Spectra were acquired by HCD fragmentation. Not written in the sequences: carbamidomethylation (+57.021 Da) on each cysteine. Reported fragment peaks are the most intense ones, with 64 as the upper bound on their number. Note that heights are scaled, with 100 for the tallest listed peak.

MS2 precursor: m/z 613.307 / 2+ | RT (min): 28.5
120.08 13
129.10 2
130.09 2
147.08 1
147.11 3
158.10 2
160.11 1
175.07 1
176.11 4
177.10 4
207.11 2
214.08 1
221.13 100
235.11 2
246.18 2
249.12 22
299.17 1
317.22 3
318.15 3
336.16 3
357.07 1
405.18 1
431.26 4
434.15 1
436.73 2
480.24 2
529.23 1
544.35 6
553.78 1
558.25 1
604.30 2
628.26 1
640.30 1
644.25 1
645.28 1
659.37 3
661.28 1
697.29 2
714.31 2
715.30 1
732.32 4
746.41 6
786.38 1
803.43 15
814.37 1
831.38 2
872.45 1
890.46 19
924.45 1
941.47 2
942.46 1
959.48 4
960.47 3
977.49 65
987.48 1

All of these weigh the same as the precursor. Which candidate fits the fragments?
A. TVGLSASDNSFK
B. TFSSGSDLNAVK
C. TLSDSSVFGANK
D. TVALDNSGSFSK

B, that is, TFSSGSDLNAVK.

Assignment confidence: secure, 99%
Ions assigned:
y1 +K 147.11
y2 +V 246.18
y3 +A 317.22
y4 +N 431.26
y5 +L 544.35
y6 +D 659.37
y7 +S 746.41
y8 +G 803.43
y9 +S 890.46
y10 +S 977.49
b2 +TF 249.12
b3 +S 336.16
y1-H2O 129.10
y1-NH3 130.09
y9-H2O 872.45
y9-H2O++ 436.73
y10-H2O 959.48
y10-NH3 960.47
y10-H2O++ 480.24
y11-H2O++ 553.78
b3-H2O 318.15
b4-H2O 405.18
a2 221.13
precursor-H2O++ 604.30
internal SS-CO 147.08
internal SS 175.07
internal FS-CO 207.11
internal FS 235.11
internal LNA 299.17
Imm-F 120.08